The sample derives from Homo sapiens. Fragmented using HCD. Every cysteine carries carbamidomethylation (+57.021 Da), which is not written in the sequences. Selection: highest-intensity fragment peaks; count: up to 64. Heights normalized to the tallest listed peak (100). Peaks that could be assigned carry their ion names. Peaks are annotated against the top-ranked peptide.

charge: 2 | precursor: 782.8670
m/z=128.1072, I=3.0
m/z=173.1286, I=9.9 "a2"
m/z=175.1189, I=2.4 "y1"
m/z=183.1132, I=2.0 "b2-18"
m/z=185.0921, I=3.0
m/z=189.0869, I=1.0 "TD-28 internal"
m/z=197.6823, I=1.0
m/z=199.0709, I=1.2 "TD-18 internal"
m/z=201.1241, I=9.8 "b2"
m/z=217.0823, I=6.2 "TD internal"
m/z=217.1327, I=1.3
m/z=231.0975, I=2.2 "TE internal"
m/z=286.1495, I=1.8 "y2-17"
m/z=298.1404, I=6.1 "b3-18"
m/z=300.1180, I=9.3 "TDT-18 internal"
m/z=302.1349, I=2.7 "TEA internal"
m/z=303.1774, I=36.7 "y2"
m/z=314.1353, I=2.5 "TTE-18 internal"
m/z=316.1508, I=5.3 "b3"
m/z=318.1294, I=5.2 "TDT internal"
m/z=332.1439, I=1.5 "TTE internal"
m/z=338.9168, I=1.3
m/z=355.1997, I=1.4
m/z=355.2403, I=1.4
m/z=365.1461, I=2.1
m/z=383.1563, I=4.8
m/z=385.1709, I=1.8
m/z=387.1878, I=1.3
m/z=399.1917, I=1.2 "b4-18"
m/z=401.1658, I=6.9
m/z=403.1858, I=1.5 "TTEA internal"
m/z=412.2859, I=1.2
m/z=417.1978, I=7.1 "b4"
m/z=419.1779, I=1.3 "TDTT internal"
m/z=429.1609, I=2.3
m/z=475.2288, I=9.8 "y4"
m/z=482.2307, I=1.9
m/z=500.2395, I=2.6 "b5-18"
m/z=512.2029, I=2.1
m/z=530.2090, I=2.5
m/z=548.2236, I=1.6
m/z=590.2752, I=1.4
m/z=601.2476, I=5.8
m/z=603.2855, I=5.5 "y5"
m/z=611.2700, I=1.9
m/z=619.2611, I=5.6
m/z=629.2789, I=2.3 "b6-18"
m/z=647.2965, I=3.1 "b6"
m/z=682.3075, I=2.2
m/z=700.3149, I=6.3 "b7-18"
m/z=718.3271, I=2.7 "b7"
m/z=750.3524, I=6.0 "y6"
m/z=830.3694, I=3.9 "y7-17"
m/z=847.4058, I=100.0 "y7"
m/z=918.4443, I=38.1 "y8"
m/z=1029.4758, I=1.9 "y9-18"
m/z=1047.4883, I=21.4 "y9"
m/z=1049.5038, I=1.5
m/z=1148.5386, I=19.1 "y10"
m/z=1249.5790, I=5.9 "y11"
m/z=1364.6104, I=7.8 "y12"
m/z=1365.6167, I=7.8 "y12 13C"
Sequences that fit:
* VTDTTEAPFQGDQR - 0.99
Modified residues: none
Chemical formula: C65H101N19O26
Mass error: +1.9 ppm
Protein match: Interferon regulatory factor 9 (IRF9, Q00978)
Position in protein: 193-206
Species: Homo sapiens
Measured neutral mass: 1563.719 Da